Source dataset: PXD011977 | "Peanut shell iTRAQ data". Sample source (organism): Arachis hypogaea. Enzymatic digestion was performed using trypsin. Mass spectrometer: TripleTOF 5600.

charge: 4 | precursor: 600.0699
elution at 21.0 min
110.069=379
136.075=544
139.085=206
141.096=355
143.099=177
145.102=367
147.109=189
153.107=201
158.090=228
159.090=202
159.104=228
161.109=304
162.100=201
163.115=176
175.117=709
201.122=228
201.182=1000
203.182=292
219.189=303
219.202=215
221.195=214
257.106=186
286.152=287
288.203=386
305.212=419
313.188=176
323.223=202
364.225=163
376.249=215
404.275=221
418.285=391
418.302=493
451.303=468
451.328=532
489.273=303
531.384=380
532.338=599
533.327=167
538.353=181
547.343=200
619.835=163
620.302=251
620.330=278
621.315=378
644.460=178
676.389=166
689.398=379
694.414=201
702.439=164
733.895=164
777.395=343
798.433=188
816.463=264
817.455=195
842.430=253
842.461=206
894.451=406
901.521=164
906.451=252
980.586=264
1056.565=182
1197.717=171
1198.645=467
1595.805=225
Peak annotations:
y1 +R: 175.12
y4 +SVQ: 489.27
y6 +SL: 689.40
b3 +[iTRAQ8plex]-K[iTRAQ8plex]QD: 980.59
b5++ +EE: 619.84
b6++ +L: 676.39
b7++ +D: 733.90
b8 +E: 1595.81
b8++: 798.43
y1-NH3: 158.09
y2-NH3: 286.15
tag ion: 305.21
Rank 1: [iTRAQ8plex]-K[iTRAQ8plex]QDEELDELSLSVQR (prob. 99%)
Mods: an iTRAQ 8-plex tag on the N-terminus and an iTRAQ 8-plex tag on K1 | Calculated mass: 2396.3008 Da | Matched intensity: 19% | Bonds covered: 8 of 14 | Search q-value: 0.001 | Precursor neutral mass: 2396.250 Da